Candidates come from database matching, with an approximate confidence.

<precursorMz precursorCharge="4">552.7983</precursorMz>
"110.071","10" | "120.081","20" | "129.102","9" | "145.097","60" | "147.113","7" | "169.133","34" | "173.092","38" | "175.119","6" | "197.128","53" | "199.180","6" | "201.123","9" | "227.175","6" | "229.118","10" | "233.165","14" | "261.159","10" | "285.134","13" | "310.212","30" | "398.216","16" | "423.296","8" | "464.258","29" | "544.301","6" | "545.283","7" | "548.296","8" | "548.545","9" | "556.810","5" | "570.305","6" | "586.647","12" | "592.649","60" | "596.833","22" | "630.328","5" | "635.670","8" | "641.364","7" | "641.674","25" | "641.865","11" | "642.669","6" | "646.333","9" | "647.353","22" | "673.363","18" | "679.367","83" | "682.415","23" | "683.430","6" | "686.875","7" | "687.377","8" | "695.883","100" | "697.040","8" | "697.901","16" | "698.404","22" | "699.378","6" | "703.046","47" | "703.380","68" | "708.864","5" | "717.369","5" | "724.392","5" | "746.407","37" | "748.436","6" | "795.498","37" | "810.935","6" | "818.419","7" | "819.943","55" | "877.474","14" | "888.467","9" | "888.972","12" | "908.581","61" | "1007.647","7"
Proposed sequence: TALFHFTPTSFHLRYTLR (0.99)
Elemental formula: C105H154N28O25
Cleavages seen: 10 of 17
Residues whose order the peaks leave open: S10-L17
Labelled peaks: 110.071: immonium H, 120.081: immonium F, 145.097: a2, 173.092: b2, 175.119: y1, 233.165: int(LF-CO), 261.159: int(LF), 285.134: int(FH), 398.216: int(LFH), 464.258: y11^3, 545.283: int(LFHF), 548.296: prec-H2O^4, 548.545: prec-NH3^4, 570.305: b5, 592.649: y14^3, 596.833: y9^2, 641.674: y15^3, 647.353: y10^2, 679.367: y16^3, 686.875: y11-H2O^2, 687.377: y11-H2O^2 iso1, 695.883: y11^2, 703.046: y17^3, 703.380: y17^3 iso1, 717.369: b6, 746.407: y12^2, 810.935: y13-H2O^2, 818.419: b7, 819.943: y13^2, 888.467: y14^2, 888.972: y14^2 iso1

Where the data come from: Precursor fragmentation: HCD. These are synthetic peptides, not a digest.